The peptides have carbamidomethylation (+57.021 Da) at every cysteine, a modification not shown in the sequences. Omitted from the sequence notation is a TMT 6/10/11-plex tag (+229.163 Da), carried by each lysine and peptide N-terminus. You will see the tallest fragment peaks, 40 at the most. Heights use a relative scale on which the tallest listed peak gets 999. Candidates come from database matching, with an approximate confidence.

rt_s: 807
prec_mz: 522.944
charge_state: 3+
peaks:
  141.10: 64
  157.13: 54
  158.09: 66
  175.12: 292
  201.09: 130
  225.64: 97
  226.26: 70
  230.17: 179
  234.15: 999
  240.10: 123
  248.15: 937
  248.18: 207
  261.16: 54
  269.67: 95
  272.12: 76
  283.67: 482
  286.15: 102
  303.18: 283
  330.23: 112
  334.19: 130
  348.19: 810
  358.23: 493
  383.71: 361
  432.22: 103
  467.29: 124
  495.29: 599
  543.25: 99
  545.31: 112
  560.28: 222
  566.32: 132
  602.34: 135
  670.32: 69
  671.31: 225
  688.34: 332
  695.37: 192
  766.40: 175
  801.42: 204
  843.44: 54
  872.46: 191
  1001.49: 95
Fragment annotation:
ion	m/z
y1	175.12
y2	303.18
y3	432.22
y4	560.28
y5	688.34
y6	801.42
y7	872.46
y8	1001.49
b1	358.23
b2	495.29
b2^2	248.15
b3	566.32
b3^2	283.67
b4	695.37
b4^2	348.19
b5	766.40
b5^2	383.71
y1-17	158.09
y2-17	286.15
y4-17	543.25
y5-18	670.32
y5-17	671.31
a1	330.23
a2	467.29
internal-AE	201.09
internal-AEA	272.12
tag ion	230.17
Peptide candidates:
1. QHAEALQQEQR (99%)
Formula: C62[13C]4H108N21[15N]O22
Calculated mass: 1565.8113 Da
Intensity explained: 76%
Cleavages seen: 10 of 10
From protein: TRAF3-interacting protein 1 (TRAF3IP1, Q8TDR0)
Neutral mass: 1565.810 Da

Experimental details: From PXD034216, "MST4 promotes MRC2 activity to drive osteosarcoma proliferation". Source species: Homo sapiens. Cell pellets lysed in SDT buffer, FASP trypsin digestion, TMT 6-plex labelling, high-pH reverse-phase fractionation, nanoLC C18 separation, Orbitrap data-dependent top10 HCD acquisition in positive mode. Sample conditions: strain: SaOS-2; material: osteosarcoma cells; tmt mix: MST4 overexpression and empty vector control, three replicates each. Digestion: trypsin. Peptides were fragmented with HCD and the spectra were recorded on Orbitrap Fusion.